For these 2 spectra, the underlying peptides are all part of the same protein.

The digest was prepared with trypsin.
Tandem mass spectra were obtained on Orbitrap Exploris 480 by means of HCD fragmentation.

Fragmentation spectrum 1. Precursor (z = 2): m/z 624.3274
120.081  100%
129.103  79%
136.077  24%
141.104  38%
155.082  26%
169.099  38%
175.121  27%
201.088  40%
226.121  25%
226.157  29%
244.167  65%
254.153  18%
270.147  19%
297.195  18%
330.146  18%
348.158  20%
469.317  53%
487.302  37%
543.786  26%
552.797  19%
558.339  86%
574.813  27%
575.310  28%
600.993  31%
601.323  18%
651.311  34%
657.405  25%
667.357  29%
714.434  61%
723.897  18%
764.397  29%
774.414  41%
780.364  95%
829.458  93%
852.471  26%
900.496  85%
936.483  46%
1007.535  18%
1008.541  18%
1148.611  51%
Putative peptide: EAFADGVAAAVAR [0.99]
Explained peaks: 120.081 is F immonium; 175.121 is y1; 201.088 is b2; 330.146 is b3-H2O; 348.158 is b3; 487.302 is y5; 558.339 is y6; 657.405 is y7; 714.434 is y8; 829.458 is y9; 900.496 is y10

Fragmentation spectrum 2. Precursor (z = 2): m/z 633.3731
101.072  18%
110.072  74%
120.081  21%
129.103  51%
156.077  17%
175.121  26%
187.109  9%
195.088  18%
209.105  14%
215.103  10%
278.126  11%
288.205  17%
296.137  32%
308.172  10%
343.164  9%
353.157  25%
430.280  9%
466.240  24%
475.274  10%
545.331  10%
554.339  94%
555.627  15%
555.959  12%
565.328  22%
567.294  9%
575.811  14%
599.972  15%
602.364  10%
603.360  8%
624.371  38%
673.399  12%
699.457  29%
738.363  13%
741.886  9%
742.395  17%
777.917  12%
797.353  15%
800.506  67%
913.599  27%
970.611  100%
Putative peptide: TGHGLTGLVAAIR [0.99]
Explained peaks: 110.072 is H immonium; 175.121 is y1; 195.088 is int(GH); 278.126 is b3-H2O; 288.205 is y2; 296.137 is b3; 308.172 is int(HGL); 353.157 is b4; 430.280 is y4; 466.240 is b5; 545.331 is y11-H2O 2+; 554.339 is y11 2+; 567.294 is b6; 624.371 is p-H2O 2+; 699.457 is y7; 800.506 is y8; 913.599 is y9; 970.611 is y10

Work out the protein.
tRNA modification GTPase MnmE (trmE, A0A4P6HIL3, Solidesulfovibrio carbinolicus).

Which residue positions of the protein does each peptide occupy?
EAFADGVAAAVAR (194-206), TGHGLTGLVAAIR (368-380).

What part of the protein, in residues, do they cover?
26 of 463 residues, which is 6%.